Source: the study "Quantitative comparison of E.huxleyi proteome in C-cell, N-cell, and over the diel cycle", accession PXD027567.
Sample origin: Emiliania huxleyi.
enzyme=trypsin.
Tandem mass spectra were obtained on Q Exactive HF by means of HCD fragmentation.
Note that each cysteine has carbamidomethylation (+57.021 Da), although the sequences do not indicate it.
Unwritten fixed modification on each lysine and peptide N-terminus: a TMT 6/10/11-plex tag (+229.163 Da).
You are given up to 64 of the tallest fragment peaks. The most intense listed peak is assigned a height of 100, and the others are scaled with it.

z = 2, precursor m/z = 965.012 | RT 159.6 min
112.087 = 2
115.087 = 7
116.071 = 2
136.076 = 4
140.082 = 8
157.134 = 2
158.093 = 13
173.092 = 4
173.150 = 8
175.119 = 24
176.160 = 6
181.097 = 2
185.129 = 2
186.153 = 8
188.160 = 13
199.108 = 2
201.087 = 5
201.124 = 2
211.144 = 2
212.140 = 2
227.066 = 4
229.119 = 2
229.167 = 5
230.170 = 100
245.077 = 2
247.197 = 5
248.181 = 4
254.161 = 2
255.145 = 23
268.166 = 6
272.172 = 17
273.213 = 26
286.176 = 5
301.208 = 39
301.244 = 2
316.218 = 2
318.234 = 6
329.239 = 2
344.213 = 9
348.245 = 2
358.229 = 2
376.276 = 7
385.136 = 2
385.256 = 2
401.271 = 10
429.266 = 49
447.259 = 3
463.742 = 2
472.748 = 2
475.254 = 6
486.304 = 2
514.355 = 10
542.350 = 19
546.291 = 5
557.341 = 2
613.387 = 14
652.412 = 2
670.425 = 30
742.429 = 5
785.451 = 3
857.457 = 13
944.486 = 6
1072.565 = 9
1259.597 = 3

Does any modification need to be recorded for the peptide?
No.

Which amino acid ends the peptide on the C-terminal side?
Arginine, symbol R.

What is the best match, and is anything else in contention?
{"AQLAEDSAEDLATIPR": "99%"}

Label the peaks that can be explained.
112.09,immonium R-NH3
157.13,int LA-CO
158.09,y_1-NH3+
173.09,int AT
175.12,y_1+
185.13,int LA
201.09,int AE
201.12,int DL-CO
211.14,int IP
227.07,int ED-H2O
229.12,int DL
230.17,intact tag
245.08,int ED
254.16,y_2-H2O+
255.15,y_2-NH3+
268.17,int LAT-H2O
272.17,y_2+
273.21,a_1+
286.18,int LAT
301.21,b_1+
385.26,y_3+
401.27,a_2+
429.27,b_2+
486.30,y_4+
514.36,a_3+
542.35,b_3+
557.34,y_5+
613.39,b_4+
652.41,y_6-H2O+
670.43,y_6+
742.43,b_5+
785.45,y_7+
857.46,b_6+
944.49,b_7+
1072.57,y_10+
1259.60,b_10+

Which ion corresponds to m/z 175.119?
mz=175.119; ion=y_1+; description=the last residue (R), charge 1+